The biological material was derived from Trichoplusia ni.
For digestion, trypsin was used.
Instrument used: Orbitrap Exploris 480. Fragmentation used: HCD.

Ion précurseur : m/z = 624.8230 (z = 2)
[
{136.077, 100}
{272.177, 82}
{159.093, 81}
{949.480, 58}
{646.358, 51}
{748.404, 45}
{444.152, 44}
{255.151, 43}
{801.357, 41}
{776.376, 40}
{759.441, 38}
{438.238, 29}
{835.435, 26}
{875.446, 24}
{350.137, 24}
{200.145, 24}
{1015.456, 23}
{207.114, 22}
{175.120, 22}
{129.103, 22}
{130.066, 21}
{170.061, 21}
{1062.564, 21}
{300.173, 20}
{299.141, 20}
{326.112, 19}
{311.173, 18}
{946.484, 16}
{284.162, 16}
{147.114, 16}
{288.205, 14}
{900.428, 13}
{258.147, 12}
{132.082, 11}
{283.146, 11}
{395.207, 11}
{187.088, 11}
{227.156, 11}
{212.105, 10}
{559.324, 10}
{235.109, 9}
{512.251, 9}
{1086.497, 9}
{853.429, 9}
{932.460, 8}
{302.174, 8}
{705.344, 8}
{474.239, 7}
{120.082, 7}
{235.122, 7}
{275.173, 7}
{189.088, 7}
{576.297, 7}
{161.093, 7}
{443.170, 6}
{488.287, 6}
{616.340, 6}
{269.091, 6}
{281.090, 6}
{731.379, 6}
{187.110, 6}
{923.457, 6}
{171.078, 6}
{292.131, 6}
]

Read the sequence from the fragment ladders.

Precursor record: m/z 624.8230 | charge 2+ | neutral mass 1247.631 Da.

y fragments, read from the C-terminus, starting with one water and one proton (19.018):
y1 147.114: +128.096 = K
y2 275.173: +128.059 = Q
y3 438.238: +163.065 = Y
y ion 748.404: +310.166 = an unassigned stretch
y ion 835.435: +87.031 = S
y ion 949.480: +114.045 = N
y ion 1062.564: +113.084 = L/I
Last y -> MH+ (whole peptide): 186.07 = W

These singly charged ions give only part of the sequence: WLNS{310.166}YQK. Each L may be isoleucine.

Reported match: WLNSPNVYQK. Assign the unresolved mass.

- PNV: calculated 310.164, observed 310.166
The peptide's calculated mass is 1247.630 Da.

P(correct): 0.99
Peak identities: 136.077 [imm(Y)] | 272.177 [a2] | 159.093 [imm(W)] | 949.480 [y8] | 748.404 [y6] | 438.238 [y3] | 835.435 [y7] | 129.103 [y1-H2O] | 1062.564 [y9] | 300.173 [b2] | 311.173 [internal PNV] | 147.114 [y1] | 258.147 [y2-NH3] | 932.460 [y8-NH3] | 474.239 [internal PNVY] | 275.173 [y2] | 731.379 [y6-NH3]